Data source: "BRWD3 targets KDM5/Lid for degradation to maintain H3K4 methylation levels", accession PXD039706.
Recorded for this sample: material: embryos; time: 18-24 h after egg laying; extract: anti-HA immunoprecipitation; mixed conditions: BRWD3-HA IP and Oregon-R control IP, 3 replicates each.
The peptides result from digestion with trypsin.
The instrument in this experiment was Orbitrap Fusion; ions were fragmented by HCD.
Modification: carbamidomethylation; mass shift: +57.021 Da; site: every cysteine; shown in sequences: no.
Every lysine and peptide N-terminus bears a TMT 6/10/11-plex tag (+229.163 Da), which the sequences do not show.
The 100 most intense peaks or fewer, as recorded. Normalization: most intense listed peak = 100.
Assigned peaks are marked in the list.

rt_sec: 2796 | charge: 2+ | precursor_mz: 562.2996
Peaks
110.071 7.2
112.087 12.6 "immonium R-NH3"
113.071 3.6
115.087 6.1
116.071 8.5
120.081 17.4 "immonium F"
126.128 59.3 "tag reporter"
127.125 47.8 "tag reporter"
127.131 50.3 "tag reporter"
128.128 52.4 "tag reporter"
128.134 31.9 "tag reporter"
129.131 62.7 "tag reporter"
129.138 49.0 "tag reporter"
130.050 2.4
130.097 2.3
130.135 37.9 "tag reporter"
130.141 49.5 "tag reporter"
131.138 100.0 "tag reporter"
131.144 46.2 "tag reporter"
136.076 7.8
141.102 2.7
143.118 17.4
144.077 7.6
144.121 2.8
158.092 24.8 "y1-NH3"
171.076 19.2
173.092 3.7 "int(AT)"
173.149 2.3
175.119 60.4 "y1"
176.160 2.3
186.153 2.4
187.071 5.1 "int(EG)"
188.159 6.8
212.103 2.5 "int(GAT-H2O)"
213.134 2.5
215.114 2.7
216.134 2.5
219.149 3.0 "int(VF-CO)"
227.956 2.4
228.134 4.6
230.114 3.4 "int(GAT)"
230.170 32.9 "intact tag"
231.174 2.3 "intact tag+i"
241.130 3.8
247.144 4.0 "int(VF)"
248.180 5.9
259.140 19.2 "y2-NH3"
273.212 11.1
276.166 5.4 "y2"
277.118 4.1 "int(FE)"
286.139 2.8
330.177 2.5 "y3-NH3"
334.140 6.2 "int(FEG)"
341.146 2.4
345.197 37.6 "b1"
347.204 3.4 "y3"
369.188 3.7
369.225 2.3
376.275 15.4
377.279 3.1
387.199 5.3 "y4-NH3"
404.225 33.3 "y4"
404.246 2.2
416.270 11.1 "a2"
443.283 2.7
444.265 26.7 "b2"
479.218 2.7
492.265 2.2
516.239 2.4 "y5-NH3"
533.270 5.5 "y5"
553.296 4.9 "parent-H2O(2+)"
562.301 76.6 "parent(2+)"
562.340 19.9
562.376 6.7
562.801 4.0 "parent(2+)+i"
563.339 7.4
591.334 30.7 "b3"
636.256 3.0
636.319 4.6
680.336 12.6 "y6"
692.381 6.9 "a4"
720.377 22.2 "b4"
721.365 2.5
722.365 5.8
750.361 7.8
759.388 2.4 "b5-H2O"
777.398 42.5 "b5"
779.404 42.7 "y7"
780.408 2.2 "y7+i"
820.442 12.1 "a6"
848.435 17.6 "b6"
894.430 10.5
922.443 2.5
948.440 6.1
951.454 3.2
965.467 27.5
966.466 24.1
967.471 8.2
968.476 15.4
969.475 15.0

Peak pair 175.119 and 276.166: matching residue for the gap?
Spacing 101.047 -> threonine (T), residue mass 101.048.

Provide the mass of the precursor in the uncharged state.
1122.585 Da = 2 × (m/z − 1.00728).

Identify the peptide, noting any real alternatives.
DVFEGATR
Confidence: 0.99
Alternatives: n/a